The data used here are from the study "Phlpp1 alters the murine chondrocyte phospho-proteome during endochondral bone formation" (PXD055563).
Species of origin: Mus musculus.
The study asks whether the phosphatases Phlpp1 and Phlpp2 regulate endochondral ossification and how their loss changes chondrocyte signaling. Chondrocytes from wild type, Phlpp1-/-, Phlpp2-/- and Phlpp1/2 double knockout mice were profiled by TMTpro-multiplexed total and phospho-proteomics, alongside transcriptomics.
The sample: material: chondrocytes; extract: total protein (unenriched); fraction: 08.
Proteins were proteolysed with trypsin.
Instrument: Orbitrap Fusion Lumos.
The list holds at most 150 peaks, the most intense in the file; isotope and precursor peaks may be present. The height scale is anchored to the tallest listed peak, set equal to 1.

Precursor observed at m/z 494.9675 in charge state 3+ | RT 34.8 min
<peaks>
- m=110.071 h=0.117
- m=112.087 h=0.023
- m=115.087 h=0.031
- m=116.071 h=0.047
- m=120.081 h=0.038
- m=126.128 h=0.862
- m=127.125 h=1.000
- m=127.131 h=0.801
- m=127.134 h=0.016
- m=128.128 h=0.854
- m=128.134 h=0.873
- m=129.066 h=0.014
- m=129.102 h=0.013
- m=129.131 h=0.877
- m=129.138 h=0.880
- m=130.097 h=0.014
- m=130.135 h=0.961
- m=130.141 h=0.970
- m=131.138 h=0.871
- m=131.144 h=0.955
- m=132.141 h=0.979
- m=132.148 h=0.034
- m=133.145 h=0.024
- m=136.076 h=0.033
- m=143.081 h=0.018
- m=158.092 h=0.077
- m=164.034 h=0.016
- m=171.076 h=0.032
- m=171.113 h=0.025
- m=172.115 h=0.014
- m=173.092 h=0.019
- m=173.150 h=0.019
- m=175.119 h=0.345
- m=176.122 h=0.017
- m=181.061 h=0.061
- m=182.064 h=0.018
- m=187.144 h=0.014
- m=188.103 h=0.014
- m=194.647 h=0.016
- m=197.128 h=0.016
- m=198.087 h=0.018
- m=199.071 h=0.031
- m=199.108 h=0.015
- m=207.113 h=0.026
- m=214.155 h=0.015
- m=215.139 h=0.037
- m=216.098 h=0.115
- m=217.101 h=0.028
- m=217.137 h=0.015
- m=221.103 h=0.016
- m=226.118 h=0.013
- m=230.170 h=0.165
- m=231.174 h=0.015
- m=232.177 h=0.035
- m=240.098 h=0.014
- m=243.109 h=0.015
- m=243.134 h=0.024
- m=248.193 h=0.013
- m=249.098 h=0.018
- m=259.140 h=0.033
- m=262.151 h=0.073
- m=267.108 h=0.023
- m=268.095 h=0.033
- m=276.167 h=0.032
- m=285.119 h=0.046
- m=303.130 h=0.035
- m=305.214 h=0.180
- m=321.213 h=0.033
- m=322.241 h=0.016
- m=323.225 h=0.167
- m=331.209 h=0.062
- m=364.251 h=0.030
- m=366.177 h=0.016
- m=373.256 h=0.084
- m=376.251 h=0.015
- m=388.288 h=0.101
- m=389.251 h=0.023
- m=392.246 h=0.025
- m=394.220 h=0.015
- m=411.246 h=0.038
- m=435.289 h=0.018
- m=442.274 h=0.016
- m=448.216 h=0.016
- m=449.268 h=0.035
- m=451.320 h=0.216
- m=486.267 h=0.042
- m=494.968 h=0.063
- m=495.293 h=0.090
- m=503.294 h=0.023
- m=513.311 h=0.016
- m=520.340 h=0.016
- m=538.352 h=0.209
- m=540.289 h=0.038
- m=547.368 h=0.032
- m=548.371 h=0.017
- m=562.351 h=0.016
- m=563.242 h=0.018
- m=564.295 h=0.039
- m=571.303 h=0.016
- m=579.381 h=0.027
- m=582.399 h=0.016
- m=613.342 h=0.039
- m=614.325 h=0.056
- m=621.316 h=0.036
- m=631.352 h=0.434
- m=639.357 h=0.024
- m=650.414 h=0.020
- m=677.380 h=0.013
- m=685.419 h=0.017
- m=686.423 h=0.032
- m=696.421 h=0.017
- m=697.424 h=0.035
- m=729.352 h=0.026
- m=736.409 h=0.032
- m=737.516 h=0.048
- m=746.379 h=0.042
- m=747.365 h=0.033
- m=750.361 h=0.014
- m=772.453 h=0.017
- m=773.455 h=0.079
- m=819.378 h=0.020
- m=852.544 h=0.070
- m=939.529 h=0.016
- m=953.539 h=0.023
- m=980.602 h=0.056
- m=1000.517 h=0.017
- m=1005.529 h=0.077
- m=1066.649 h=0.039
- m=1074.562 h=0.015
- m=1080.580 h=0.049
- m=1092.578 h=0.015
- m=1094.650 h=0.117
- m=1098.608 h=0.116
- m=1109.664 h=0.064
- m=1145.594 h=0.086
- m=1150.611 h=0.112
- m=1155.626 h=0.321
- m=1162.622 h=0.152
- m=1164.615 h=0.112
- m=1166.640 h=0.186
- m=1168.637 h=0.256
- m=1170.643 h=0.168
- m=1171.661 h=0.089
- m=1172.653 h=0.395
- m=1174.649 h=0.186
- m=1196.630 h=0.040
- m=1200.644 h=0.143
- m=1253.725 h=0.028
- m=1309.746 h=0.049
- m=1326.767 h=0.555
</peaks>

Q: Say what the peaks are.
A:
- imm(R-NH3), 112.087
- reporter ion, 126.128
- reporter ion, 127.125
- reporter ion, 127.131
- reporter ion, 127.134
- reporter ion, 128.128
- reporter ion, 128.134
- reporter ion, 129.131
- reporter ion, 129.138
- reporter ion, 130.135
- reporter ion, 130.141
- reporter ion, 131.138
- reporter ion, 131.144
- reporter ion, 132.141
- reporter ion, 132.148
- reporter ion, 133.145
- y1-NH3, 158.092
- y1, 175.119
- y1 isotope, 176.122
- y2-NH3, 259.140
- y2, 276.167
- intact tag, 305.214
- y3, 389.251
- y4-NH3, 486.267
- precursor 3+, 494.968
- y4, 503.294
- y5-H2O, 613.342
- y5-NH3, 614.325
- y5, 631.352
- y6-NH3, 729.352
- b1, 737.516
- y6, 746.379
- b2, 852.544
- b3, 980.602
- a4, 1066.649
- b4, 1094.650

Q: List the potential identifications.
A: [TMTpro]-K[TMTpro]DQNLTR, 0.99

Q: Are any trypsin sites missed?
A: After K1; 1 in total.